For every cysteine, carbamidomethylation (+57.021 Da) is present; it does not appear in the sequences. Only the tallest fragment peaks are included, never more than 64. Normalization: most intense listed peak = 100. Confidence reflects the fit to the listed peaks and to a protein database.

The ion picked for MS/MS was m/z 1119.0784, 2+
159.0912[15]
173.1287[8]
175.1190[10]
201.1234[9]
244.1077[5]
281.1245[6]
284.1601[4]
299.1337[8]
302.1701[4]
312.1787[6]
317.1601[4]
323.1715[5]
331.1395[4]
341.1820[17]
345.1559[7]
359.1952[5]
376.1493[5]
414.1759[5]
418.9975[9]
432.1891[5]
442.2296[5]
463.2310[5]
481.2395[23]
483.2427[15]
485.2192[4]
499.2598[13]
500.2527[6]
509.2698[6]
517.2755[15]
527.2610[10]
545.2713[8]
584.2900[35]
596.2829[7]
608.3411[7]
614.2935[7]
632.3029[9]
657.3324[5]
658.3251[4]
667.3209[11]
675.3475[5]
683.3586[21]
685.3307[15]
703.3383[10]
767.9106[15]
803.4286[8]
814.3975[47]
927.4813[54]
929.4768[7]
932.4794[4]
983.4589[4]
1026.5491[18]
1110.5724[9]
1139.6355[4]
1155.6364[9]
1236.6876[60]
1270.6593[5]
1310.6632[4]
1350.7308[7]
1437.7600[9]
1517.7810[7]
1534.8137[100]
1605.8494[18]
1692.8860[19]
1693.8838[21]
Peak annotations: y1 175.1190, y2 312.1787, y4 483.2427, y5 584.2900, y6 683.3586, y7 814.3975, y8 927.4813, y9 1026.5491, y10 1139.6355, y11 1236.6876, y12 1350.7308, y13 1437.7600, y14 1534.8137, y14 2+ 767.9106, y15 1605.8494, y15 2+ 803.4286, y16 1692.8860, b2 201.1234, b3 302.1701, b4 359.1952, b5 545.2713, b6 632.3029, b7 703.3383, b13 1310.6632, y14-NH3 1517.7810, b3-H2O 284.1601, b4-H2O 341.1820, b5-H2O 527.2610, b6-H2O 614.2935, b7-H2O 685.3307, b10-H2O 983.4589, a2 173.1287, a5 517.2755, a7 675.3475, prec-NH3 2+ 1110.5724, int GW 244.1077, int PSN-H2O 281.1245, int PSN 299.1337, int GWS 331.1395, int TGW 345.1559, int TGWS 432.1891, int PSNPL 509.2698, int PSNPLV 608.3411, imm. W 159.0912, y16 isotope 1693.8838
Suggested sequence: SLTGWSAPSNPLVIMVTGNHR
Posterior probability: 99%
Formula: C98H157N29O29S | Theoretical neutral mass: 2236.1423 Da | Precursor error: -0.0 ppm | Protein match: Killer cell immunoglobulin-like receptor 3DL2 (KIR3DL2, P43630) | Measured neutral mass: 2236.142 Da

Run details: Species sampled: Homo sapiens. MS/MS fragmentation: HCD.